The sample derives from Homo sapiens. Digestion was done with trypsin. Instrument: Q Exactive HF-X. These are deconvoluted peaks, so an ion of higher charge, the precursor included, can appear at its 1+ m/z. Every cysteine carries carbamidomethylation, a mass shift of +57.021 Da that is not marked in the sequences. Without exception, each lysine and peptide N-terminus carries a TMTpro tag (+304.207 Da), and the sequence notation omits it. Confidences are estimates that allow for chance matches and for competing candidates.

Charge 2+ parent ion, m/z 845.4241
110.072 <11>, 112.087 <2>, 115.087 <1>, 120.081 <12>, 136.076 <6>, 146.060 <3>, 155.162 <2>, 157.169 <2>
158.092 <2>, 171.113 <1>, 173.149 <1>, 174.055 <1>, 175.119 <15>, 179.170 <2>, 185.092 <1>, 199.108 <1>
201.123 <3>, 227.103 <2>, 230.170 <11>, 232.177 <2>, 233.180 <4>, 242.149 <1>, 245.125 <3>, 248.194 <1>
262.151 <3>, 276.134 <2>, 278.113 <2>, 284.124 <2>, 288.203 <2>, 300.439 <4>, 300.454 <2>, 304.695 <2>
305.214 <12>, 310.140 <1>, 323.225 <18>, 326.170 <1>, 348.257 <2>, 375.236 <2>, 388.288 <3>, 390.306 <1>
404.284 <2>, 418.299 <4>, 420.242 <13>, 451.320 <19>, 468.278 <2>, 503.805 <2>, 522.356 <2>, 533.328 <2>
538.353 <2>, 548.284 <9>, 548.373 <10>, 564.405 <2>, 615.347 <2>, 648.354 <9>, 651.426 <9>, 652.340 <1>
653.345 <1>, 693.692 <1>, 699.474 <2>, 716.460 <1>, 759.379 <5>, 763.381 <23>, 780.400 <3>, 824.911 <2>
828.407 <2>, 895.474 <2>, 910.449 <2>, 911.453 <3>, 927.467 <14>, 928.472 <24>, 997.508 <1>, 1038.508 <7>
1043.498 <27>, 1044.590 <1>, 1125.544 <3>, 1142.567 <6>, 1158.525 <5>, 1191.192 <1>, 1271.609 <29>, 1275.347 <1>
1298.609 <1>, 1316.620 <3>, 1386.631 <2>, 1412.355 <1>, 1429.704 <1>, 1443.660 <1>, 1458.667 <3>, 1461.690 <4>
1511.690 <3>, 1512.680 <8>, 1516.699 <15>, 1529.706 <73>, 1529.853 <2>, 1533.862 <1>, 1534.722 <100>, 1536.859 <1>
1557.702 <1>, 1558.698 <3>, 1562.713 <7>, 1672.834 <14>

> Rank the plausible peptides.
  DLDDFQSW(+3.99)LSR	0.90

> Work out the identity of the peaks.
- 112.087: imm. R-17
- 120.081: imm. F
- 158.092: y1-17
- 175.119: y1
- 245.125: y2-17
- 262.151: y2
- 305.214: intact tag
- 375.236: y3
- 420.242: b1
- 533.328: b2
- 548.284: y4-17
- 648.354: b3
- 652.340: y5
- 763.381: b4
- 780.400: y6
- 910.449: b5
- 927.467: y7
- 1038.508: b6
- 1125.544: b7

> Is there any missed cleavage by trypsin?
None present.